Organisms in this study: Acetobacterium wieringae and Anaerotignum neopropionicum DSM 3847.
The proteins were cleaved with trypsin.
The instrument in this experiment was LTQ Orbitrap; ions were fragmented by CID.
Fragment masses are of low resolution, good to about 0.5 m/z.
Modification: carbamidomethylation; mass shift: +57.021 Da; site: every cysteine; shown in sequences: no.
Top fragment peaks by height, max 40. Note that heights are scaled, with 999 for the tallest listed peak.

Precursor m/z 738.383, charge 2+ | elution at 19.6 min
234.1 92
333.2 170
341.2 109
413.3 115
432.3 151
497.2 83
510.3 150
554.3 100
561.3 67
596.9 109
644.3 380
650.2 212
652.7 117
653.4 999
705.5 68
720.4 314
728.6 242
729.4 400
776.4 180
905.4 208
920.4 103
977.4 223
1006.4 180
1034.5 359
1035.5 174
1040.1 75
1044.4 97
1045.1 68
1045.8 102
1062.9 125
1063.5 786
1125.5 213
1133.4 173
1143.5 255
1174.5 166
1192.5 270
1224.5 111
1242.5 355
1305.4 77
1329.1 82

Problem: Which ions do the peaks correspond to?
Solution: y2 234.1 | y3 333.2 | y4 432.3 | y5 561.3 | y7 776.4 | y8 905.4 | y9 1006.4 | y10 1063.5 | y11 1192.5 | y11(2+) 596.9 | y12 1305.4 | y12(2+) 653.4 | b4 413.3 | b10 1044.4 | b11 1143.5 | b12 1242.5 | y11-H2O 1174.5 | b11-H2O 1125.5 | b12-H2O 1224.5 | y6-H2O or y12-H2O(2+) 644.3 | parent-H2O(2+) 729.4

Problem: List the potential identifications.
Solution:
1. AVLEGTENTEVVSK (secure, 99%)

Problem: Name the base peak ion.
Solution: The signal at m/z 653.4 is annotated y12(2+): the last 12 residues (LEGTENTEVVSK), charge 2+.

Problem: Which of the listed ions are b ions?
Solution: b4, b10, b11 and b12.